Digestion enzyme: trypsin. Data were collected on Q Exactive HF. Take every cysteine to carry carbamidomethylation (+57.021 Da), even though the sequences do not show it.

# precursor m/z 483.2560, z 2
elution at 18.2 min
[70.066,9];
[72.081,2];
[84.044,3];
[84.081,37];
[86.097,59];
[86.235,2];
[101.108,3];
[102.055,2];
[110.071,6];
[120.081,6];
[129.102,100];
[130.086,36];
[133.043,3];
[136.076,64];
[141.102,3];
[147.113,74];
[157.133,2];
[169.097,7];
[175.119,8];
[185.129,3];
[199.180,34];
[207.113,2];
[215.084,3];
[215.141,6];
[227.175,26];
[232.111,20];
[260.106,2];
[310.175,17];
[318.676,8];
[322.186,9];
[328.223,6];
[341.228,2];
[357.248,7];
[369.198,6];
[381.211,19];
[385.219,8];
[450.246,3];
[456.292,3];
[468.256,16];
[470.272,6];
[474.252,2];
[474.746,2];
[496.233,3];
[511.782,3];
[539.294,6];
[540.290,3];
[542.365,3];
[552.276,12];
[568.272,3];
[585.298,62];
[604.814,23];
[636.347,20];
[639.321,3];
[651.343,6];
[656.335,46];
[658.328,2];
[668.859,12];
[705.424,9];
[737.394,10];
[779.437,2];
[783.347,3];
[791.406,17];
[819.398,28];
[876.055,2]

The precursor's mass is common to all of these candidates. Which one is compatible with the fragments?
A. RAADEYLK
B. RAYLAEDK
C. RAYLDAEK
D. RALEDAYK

Candidate D. Per candidate, the matched b and y ions number 2 for A, 2 for B, 2 for C and 8 for D.

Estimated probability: 0.99
Matched peaks: y1-H2O 129.102, y1 147.113, imm. Y 136.076, b5 585.298, imm. L/I 86.097, b6 656.335, imm. K-NH3 84.081, y1-NH3 130.086, b7 819.398, y3 381.211, a7 791.406, y2 310.175, b4 470.272, b5-NH3 568.272, imm. K 101.108, internal-AL 185.129, imm. E-H2O 84.044, parent-NH3++ 474.746, internal-AL-CO 157.133, parent-H2O++ 474.252, imm. E 102.055, b3 341.228
Likely co-fragmented peptide: LLTPAPSHK (2+), giving b2 227.175, b3 328.223, y4 468.256, y5 539.294, y6 636.347, y7 737.394